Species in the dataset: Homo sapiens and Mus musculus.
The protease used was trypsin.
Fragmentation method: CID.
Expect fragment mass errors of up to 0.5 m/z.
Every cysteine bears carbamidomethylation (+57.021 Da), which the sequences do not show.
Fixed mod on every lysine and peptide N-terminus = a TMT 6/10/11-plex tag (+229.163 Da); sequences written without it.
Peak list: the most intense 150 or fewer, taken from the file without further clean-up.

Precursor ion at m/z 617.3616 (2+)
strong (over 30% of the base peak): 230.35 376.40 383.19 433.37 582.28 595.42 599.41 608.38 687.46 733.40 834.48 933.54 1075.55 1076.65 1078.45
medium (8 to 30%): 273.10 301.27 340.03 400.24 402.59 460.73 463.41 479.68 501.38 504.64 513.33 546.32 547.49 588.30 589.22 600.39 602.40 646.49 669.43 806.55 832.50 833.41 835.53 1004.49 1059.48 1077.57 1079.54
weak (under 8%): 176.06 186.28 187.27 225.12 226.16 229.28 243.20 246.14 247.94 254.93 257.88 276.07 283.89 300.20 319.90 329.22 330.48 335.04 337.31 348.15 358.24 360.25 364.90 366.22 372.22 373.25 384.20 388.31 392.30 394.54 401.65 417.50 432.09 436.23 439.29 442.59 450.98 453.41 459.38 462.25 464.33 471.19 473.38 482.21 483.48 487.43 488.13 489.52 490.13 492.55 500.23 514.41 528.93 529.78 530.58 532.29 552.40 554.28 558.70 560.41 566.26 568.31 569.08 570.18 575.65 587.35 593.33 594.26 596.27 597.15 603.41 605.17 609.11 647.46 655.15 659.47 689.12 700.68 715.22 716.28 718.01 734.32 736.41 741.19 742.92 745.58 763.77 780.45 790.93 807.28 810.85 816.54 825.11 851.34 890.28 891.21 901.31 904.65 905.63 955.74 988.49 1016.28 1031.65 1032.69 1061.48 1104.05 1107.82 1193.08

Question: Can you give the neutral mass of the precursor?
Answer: That works out to 1232.709 Da: (m/z − 1.00728) × 2.

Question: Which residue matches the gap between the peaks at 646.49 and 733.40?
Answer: The step is 86.91; serine (S) has residue mass 87.03 and matches it.

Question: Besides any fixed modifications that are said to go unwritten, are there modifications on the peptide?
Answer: No modifications to list.

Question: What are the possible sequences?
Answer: {"ATVSVFPGAR": "99%"}

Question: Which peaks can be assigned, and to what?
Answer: 246.14 y2, 273.10 a1, 301.27 b1, 383.19 y4-NH3, 400.24 y4, 473.38 a3, 501.38 b3, 547.49 y5, 560.41 a4, 588.30 b4, 608.38 prec-H2O²⁺, 646.49 y6, 647.46 y6 iso1, 669.43 b5-H2O, 687.46 b5, 733.40 y7, 734.32 y7 iso1, 806.55 a6, 816.54 b6-H2O, 832.50 y8, 833.41 y8 iso1, 834.48 b6, 835.53 b6 iso1, 933.54 y9